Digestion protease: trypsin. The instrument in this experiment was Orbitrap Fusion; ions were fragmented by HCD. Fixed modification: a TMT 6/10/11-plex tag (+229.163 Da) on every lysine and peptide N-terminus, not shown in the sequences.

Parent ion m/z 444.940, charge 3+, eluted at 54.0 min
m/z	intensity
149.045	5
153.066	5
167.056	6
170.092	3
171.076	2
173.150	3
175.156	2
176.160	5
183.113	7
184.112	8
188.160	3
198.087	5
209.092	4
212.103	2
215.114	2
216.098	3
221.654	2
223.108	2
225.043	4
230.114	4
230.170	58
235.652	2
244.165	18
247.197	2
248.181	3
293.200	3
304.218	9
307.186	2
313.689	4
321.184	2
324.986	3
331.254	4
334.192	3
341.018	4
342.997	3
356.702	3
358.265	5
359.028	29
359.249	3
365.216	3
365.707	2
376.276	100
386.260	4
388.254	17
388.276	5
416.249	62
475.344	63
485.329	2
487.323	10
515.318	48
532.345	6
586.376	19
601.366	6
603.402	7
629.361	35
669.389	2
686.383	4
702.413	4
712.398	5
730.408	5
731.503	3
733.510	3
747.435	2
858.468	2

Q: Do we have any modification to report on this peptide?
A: None.

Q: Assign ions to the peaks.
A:
y1 +K	376.28
y2 +V	475.34
y3 +Q	603.40
b1 +W	416.25
b2 +V	515.32
b3 +N	629.36
b4 +T	730.41
b5 +Q	858.47
y1-H2O	358.27
y1-NH3	359.25
y3-NH3	586.38
b4-H2O	712.40
a1	388.25
a2	487.32
a3	601.37
a4	702.41
internal NT-H2O	198.09
internal TQ-H2O	212.10
internal NT	216.10
internal TQ	230.11
cleaved tag	230.17

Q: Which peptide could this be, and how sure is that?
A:
#1 WVNTQVK | 99%

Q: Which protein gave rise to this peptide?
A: Jitterbug, isoform N (jbug, A0A0B4KFF9), residues 283 to 289.

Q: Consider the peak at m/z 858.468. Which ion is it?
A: Ion b5 is the peak at m/z 858.468: the first 5 residues (WVNTQ), charge 1+.

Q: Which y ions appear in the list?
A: y1, y2 and y3.